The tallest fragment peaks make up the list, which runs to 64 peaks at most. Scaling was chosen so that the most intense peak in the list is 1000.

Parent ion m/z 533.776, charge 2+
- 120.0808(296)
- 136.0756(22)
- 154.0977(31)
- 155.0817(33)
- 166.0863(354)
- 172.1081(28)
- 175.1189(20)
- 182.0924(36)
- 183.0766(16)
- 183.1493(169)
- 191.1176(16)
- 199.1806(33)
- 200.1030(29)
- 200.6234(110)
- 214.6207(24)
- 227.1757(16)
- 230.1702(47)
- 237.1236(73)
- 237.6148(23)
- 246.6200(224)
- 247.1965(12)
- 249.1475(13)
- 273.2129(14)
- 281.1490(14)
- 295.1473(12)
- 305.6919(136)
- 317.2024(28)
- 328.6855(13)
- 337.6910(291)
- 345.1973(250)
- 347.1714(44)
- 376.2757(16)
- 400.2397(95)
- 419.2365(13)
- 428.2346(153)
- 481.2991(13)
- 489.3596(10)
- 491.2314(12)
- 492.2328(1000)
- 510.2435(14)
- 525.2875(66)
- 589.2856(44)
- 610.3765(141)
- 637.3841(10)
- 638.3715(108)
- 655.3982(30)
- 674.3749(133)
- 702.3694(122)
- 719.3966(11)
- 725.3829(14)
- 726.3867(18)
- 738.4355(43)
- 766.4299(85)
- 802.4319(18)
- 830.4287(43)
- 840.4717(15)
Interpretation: [TMT6plex]-DM[Oxidation]PIQAF
Est. probability: 99%
Mods: a TMT 6/10/11-plex tag on the N-terminus and oxidation on M2
Calculated monoisotopic mass: 1065.5368 Da
Cleavages seen: 6 of 6
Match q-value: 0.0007
From protein: Beta-casein (CSN2, P02666)
Protein positions: 199-205
Protein's organism: Bos taurus
Measured neutral mass: 1065.537 Da
Cleavage: one end was not made by the enzyme
Order not shown by the fragments: none
Peaks accounted for: 492.2328 = b2; 166.0863 = y1; 120.0808 = immonium F; 345.1973 = b1; 428.2346 = b2-CH4SO; 674.3749 = a4; 702.3694 = b4; 638.3715 = b4-CH4SO; 766.4299 = b5-CH4SO; 237.1236 = y2; 525.2875 = b3-CH4SO; 230.1702 = tag ion; 589.2856 = b3; 347.1714 = y3-H2O; 830.4287 = b5; 200.1030 = int QA; 172.1081 = int QA-CO; 317.2024 = a1; 802.4319 = a5

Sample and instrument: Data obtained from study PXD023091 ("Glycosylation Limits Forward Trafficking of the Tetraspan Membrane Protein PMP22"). The sample was taken from Homo sapiens. Sample conditions: strain: HEK293; material: cell lysate; treatment: anti-myc co-immunoprecipitation (PMP22 bait); extract: anti-myc immunoprecipitate; method: TMT 6-plex, MudPIT LC-MS/MS. Digestion was done with trypsin. The experiment used HCD for fragmentation.